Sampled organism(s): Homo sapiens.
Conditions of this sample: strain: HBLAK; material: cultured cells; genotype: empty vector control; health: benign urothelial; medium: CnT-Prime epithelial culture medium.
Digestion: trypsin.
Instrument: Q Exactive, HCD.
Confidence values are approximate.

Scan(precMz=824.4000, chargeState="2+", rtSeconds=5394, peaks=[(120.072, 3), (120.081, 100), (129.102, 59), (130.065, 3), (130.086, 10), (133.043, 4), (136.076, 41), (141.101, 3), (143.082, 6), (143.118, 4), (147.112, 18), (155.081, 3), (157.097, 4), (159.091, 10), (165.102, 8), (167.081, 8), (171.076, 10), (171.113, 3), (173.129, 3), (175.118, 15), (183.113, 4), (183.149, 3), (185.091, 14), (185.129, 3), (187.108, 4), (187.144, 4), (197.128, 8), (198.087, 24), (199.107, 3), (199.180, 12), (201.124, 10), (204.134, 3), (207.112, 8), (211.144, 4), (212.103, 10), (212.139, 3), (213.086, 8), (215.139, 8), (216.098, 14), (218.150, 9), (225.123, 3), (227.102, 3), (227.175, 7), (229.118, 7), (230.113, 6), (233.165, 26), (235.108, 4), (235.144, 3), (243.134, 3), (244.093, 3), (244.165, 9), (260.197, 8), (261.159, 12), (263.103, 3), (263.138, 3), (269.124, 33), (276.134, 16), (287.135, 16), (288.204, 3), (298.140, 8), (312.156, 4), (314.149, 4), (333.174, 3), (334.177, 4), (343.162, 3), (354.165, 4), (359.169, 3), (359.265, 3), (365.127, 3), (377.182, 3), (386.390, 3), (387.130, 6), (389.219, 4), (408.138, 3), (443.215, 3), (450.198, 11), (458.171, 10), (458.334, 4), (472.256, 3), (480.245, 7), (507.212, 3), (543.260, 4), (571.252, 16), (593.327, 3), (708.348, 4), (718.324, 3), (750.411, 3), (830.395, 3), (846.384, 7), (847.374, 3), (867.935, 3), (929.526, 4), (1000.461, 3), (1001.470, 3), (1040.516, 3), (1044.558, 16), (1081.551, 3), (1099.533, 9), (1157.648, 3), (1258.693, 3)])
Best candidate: [Carbamidomethyl]-GTAYVVYEDIFDAK - medium, 75%
Fragment matches:
m/z 120.081: imm(F)
m/z 129.102: y1-H2O
m/z 130.086: y1-NH3
m/z 136.076: imm(Y)
m/z 147.112: y1
m/z 198.087: b2-H2O
m/z 201.124: y2-NH3
m/z 216.098: b2
m/z 218.150: y2
m/z 269.124: b3-H2O
m/z 287.135: b3
m/z 333.174: y3
m/z 334.177: internal AYV
m/z 408.138: internal YED
m/z 450.198: b4
m/z 480.245: y4
m/z 593.327: y5
m/z 708.348: y6
m/z 1000.461: y8
m/z 1001.470: y8 iso1
m/z 1099.533: y9